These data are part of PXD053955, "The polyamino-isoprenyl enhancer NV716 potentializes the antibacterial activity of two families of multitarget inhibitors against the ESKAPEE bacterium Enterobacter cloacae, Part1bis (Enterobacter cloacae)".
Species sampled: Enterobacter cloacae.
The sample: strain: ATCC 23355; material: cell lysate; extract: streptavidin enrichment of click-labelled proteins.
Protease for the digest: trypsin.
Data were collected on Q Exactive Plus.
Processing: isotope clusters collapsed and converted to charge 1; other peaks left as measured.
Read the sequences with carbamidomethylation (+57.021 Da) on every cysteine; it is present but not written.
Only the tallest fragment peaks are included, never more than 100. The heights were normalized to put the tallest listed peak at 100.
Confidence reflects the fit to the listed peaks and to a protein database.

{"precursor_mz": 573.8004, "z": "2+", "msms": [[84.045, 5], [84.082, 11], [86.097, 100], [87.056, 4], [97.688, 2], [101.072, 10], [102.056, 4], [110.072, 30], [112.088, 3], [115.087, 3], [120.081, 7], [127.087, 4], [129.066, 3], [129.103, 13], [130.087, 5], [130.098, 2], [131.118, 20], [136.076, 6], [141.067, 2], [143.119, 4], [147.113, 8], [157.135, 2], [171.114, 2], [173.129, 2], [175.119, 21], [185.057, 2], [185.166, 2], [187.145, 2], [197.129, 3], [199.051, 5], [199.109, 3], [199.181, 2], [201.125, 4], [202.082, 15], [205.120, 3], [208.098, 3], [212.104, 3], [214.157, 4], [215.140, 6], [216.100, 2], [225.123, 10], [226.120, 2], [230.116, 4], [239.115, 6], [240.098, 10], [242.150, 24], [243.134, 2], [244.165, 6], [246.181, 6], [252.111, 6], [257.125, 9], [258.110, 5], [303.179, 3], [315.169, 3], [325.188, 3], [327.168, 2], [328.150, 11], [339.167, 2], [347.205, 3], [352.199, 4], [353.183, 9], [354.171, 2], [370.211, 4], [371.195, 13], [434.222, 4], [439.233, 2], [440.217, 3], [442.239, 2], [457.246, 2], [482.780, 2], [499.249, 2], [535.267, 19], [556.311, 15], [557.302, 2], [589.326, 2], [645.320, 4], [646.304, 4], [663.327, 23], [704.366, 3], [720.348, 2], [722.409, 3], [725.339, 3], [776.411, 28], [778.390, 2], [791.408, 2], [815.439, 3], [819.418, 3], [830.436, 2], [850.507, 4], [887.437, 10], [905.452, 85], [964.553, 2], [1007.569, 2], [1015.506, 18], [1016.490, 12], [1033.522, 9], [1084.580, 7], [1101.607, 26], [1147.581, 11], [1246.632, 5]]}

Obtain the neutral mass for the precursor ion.
Evaluating 2 × (m/z − 1.00728) gives 1145.586 Da.

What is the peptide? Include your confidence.
IQELQTMQR (firm, 99%)

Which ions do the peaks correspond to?
84.045 = imm. E-H2O | 86.097 = imm. L/I | 101.072 = imm. Q | 102.056 = imm. E | 112.088 = imm. R-NH3 | 175.119 = y1 | 212.104 = QT-H2O internal | 214.157 = a2 | 215.140 = EL-CO internal | 225.123 = b2-NH3 | 230.116 = QT internal | 240.098 = QE-H2O internal | 242.150 = b2 | 243.134 = EL internal | 258.110 = QE internal | 303.179 = y2 | 353.183 = b3-H2O | 354.171 = b3-NH3 | 371.195 = b3 | 434.222 = y3 | 499.249 = QELQ internal | 535.267 = y4 | 645.320 = y5-H2O | 646.304 = y5-NH3 | 663.327 = y5 | 776.411 = y6 | 887.437 = y7-H2O | 905.452 = y7 | 1015.506 = y8-H2O | 1016.490 = y8-NH3 | 1033.522 = y8

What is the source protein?
HTH-type transcriptional regulator ZntR (DN595_13990, A0AB37VHW9), residues 97 to 105; it is shared, with other genes numbering 6.

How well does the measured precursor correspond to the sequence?
The mass error is 0.0 ppm, as the calculated m/z is 573.8004.